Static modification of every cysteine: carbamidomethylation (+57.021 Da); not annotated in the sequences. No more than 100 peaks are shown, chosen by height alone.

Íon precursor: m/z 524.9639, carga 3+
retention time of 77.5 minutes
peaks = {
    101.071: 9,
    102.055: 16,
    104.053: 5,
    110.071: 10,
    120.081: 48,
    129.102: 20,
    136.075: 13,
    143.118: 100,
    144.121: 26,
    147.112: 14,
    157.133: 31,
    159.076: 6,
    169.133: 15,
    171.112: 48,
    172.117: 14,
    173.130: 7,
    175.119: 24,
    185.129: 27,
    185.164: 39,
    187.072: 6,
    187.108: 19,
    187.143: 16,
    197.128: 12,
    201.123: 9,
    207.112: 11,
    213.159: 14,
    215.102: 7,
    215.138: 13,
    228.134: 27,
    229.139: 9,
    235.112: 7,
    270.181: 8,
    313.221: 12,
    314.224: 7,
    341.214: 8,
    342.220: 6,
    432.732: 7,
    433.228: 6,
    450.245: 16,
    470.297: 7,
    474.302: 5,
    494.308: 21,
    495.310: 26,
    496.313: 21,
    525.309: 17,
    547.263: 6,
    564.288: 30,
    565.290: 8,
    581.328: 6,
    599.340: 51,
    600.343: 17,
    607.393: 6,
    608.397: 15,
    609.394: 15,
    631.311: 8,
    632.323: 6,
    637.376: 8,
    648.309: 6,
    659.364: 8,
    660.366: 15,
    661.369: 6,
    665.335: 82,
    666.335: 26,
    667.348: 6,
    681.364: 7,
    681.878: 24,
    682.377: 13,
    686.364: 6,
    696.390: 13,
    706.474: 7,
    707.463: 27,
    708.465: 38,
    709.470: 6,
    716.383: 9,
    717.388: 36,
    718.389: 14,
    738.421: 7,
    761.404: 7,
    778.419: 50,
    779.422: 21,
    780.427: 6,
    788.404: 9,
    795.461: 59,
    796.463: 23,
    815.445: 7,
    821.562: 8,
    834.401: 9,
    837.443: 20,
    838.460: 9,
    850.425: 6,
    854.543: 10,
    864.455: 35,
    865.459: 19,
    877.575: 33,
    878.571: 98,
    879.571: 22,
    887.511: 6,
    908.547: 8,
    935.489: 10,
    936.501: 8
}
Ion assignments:
175.12  y1
450.25  y3
564.29  y4
665.34  y5
778.42  y6
470.30  b4
599.34  b5
696.39  b6
795.46  b7
908.55  b8
547.26  y4-NH3
648.31  y5-NH3
581.33  b5-H2O
101.07  immonium Q
102.06  immonium E
120.08  immonium F
565.29  y4 isotope
600.34  b5 isotope
666.34  y5 isotope
779.42  y6 isotope
780.43  y6 2nd isotope
796.46  b7 isotope
Assignment: KIEVEPVITNFQR
Probability correct: 0.99
Could also be: nothing close
Precursor mass error: +1.7 ppm
Share of listed intensity explained: 29%
Backbone bonds with an ion: 8 of 12
Precursor neutral mass: 1571.870 Da
Residues the ladder does not order: K1-V4, F11-Q12

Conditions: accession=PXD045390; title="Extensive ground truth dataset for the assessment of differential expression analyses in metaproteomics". Protein cleavage by trypsin. Fragmentation was carried out by HCD, with Orbitrap Exploris 480 as the instrument.